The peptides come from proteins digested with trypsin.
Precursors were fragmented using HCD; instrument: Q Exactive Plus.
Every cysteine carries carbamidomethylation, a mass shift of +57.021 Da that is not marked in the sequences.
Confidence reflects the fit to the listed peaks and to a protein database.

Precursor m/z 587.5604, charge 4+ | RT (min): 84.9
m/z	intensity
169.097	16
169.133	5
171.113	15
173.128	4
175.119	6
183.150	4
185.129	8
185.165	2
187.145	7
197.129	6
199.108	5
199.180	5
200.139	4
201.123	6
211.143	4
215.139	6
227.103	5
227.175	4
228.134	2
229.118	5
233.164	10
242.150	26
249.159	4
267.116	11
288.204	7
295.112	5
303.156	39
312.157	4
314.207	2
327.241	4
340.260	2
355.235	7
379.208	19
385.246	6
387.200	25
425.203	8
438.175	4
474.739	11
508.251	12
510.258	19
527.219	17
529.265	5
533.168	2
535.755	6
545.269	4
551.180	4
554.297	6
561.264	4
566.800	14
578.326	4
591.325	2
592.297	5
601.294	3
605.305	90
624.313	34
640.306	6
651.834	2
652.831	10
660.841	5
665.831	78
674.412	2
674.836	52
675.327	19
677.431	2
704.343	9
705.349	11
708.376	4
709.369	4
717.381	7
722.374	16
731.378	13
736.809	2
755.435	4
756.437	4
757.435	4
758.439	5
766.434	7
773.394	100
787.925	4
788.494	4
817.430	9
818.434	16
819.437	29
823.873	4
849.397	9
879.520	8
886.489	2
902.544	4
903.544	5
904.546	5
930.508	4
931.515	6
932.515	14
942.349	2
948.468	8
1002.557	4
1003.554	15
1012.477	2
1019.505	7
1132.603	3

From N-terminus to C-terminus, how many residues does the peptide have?
21 residues long.

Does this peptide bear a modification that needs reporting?
No, none.

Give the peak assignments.
175.12	y1 +R
379.21	y3 +FG
508.25	y4 +E
605.31	y5 +P
303.16	y5(2+)
773.39	y7 +PA
387.20	y7(2+)
886.49	y8 +L
849.40	b7
425.20	b7(2+)
948.47	b8 +V
474.74	b8(2+)
1019.51	b9 +A
510.26	b9(2+)
1132.60	b10 +L
566.80	b10(2+)
624.31	b11(2+) +D
674.84	b12(2+) +T
731.38	b13(2+) +L
787.93	b14(2+) +L
665.83	b12-H2O(2+)
722.37	b13-H2O(2+)
233.16	a2
169.10	int. PA
183.15	int. LP-CO
185.13	int. AL
187.15	int. TL-CO
197.13	int. TL-H2O
199.11	int. PE-CO
199.18	int. LL-CO
201.12	int. LD-CO
211.14	int. LP
215.14	int. TL
227.10	int. PE
227.18	int. LL
229.12	int. LD

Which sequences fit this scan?
FIGHEQHVALDTLLPAPEFGR
Estimated probability: 0.99
Likely also present: GLALLDEELAK (2+, m/z 586.33): b2 171.11, b3 242.15, b4 355.24, y6 704.34, y7 817.43, y8 930.51